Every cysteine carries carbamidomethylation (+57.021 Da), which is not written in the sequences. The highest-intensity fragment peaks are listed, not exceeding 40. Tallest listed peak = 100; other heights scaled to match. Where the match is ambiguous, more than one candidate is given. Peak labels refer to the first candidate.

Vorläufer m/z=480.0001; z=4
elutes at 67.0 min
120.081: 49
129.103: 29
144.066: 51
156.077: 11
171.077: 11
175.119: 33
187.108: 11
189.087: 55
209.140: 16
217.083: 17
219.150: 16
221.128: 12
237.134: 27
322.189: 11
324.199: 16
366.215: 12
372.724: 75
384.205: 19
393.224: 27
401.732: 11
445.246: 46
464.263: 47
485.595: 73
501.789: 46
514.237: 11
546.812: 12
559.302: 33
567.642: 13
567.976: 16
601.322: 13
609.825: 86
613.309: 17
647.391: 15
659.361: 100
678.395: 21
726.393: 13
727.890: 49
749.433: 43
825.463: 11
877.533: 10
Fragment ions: 175.119 [y1]; 401.732 [y7++]; 445.246 [y8++]; 501.789 [y9++]; 559.302 [y10++]; 609.825 [y11++]; 659.361 [y12++]; 727.890 [y13++]; 485.595 [y13+++]; 567.642 [y15+++]; 601.322 [y16+++]; 217.083 [b2]; 189.087 [a2]; 209.140 [int(VH-CO)]; 237.134 [int(VH)]; 384.205 [int(FVH)]; 120.081 [F immonium]; 567.976 [y15+++ M+1]
Suggested sequence: DTFVHVTDLSGRETIAR (prob. 0.99)
Mods: none | Formula: C82H133N25O28 | Mass error: -2.0 ppm | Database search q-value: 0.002 | Source protein: 40S ribosomal protein S14 (LOC113500782, A0A7E5WBC0) | Measured neutral mass: 1915.971 Da | Order not fixed by the main ion series: F3-V4, G11-A16

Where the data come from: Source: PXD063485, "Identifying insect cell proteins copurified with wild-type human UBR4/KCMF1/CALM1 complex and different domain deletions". Species of origin: Trichoplusia ni. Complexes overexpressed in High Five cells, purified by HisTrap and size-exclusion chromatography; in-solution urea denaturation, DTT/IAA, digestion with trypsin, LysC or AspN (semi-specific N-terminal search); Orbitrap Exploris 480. Recorded for this sample: strain: High Five cells; material: purified recombinant human UBR4/KCMF1/CALM1 complex with copurified insect proteins; extract: HisTrap affinity and size-exclusion purification. The peptides come from proteins digested with Asp-N. Instrument used: Orbitrap Exploris 480. Fragmentation used: HCD.